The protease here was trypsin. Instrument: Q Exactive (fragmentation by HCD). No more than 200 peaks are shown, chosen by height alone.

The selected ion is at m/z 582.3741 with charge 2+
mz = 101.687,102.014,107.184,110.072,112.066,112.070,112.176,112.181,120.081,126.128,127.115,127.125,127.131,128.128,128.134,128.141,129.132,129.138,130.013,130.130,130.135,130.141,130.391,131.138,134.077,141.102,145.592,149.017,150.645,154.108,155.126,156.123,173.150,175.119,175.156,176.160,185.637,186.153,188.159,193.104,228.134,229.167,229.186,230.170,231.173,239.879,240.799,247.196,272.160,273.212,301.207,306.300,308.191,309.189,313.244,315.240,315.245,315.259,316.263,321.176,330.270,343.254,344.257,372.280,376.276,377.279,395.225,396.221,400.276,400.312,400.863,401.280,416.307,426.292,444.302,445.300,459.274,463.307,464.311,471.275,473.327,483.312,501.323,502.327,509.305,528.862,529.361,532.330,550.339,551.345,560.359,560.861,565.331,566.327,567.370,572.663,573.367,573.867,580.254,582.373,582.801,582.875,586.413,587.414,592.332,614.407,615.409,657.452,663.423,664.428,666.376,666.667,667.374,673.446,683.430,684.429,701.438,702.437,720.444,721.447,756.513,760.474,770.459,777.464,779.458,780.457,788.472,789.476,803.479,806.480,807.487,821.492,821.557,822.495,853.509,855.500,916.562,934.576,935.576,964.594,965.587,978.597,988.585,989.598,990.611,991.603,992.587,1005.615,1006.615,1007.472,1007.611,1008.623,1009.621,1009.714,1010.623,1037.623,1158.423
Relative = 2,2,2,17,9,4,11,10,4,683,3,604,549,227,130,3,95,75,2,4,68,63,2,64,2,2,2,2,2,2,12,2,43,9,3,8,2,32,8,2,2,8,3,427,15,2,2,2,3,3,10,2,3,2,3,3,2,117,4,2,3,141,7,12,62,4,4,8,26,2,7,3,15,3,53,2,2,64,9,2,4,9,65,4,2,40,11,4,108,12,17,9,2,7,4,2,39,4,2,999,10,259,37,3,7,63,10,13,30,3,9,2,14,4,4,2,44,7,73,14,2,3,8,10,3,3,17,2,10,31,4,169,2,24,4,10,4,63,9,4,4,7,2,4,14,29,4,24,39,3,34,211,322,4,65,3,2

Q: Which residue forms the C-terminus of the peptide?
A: The residue is lysine (K).

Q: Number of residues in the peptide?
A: Number of residues: 7.

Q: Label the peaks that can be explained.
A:
| m/z | ion |
|---|---|
| 376.276 | y1 |
| 463.307 | y2 |
| 550.339 | y3 |
| 663.423 | y4 |
| 720.444 | y5 |
| 821.492 | y6 |
| 343.254 | b1 |
| 444.302 | b2 |
| 501.323 | b3 |
| 614.407 | b4 |
| 701.438 | b5 |
| 788.472 | b6 |
| 445.300 | y2-H2O |
| 532.330 | y3-H2O |
| 803.479 | y6-H2O |
| 426.292 | b2-H2O |
| 483.312 | b3-H2O |
| 683.430 | b5-H2O |
| 770.459 | b6-H2O |
| 315.259 | a1 |
| 416.307 | a2 |
| 473.327 | a3 |
| 586.413 | a4 |
| 673.446 | a5 |
| 760.474 | a6 |
| 573.367 | precursor-H2O^2 |
| 582.373 | precursor^2 |
| 272.160 | int(TGL) |
| 230.170 | tag ion |
| 126.128 | reporter |
| 127.125 | reporter |
| 127.131 | reporter |
| 128.128 | reporter |
| 128.134 | reporter |
| 128.141 | reporter |
| 129.132 | reporter |
| 129.138 | reporter |
| 130.130 | reporter |
| 130.135 | reporter |
| 130.141 | reporter |
| 131.138 | reporter |
| 231.173 | tag ion iso1 |
| 316.263 | a1 iso1 |
| 344.257 | b1 iso1 |
| 377.279 | y1 iso1 |
| 464.311 | y2 iso1 |
| 502.327 | b3 iso1 |
| 551.345 | y3 iso1 |
| 573.867 | precursor-H2O^2 iso1 |
| 582.875 | precursor^2 iso1 |
| 587.414 | a4 iso1 |
| 615.409 | b4 iso1 |
| 664.428 | y4 iso1 |
| 684.429 | b5-H2O iso1 |
| 702.437 | b5 iso1 |
| 721.447 | y5 iso1 |
| 789.476 | b6 iso1 |
| 822.495 | y6 iso1 |

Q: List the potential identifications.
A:
#1 [TMT6plex]-LTGLSSK[TMT6plex] | secure, 99%

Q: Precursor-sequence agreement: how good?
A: m/z (calc) = 582.3736; error = +0.8 ppm.

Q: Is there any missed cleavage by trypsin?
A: No site was missed.

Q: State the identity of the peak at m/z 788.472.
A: At m/z 788.472 the ion is b6, which denotes the first 6 residues (LTGLSS), charge 1+.